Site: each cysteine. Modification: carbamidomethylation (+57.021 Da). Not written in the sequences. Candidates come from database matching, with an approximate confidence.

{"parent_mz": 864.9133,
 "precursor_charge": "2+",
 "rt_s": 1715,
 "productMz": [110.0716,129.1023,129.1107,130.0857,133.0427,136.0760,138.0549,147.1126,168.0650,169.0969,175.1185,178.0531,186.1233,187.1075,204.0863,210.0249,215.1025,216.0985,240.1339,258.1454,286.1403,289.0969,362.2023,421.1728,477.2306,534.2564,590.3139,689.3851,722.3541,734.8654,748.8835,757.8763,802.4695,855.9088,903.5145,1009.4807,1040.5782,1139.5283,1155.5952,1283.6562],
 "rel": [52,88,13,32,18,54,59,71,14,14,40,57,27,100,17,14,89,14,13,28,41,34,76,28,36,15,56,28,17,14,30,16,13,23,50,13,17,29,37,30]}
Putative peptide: DVACGAN[+0.9840]HTLVLDSQK - 99%
Modifications: deamidation on N7 | Molecular formula: C71H117N21O27S | Monoisotopic mass: 1727.8148 Da | Bond coverage: 12 of 15 | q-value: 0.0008 | Protein: Protein RCC2 (RCC2, Q9P258) | Taxon: Homo sapiens | Neutral mass: 1727.812 Da
Peak annotations: 110.0716 is imm(H); 129.1023 is y_1-H2O; 130.0857 is y_1-NH3; 133.0427 is imm(C(cam)); 147.1126 is y_1; 187.1075 is a_2; 215.1025 is b_2; 216.0985 is int(SQ); 258.1454 is a_3; 286.1403 is b_3; 289.0969 is int(ACG); 362.2023 is y_3; 477.2306 is y_4; 590.3139 is y_5; 689.3851 is y_6; 722.3541 is y_13^2; 757.8763 is y_14^2; 802.4695 is y_7; 855.9088 is precursor-H2O^2; 903.5145 is y_8; 1040.5782 is y_9; 1139.5283 is b_11; 1155.5952 is y_10; 1283.6562 is y_12

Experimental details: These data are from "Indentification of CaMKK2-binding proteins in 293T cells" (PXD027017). The origin of the sample is Homo sapiens. Affinity pull-down of Flag-tagged CaMKK2 from 293T cells under cystine starvation to identify CaMKK2-binding proteins. Flag-CaMKK2 immunoprecipitate is compared with an empty vector Flag control. Conditions of this sample: strain: HEK293T; material: cells; genotype: overexpression of Flag-CaMKK2; treatment: pull-down with bait Flag-CaMKK2; extract: anti-Flag immunoprecipitate. Proteins were subjected to digestion with trypsin. Instrument used: Q Exactive. Fragmentation used: HCD.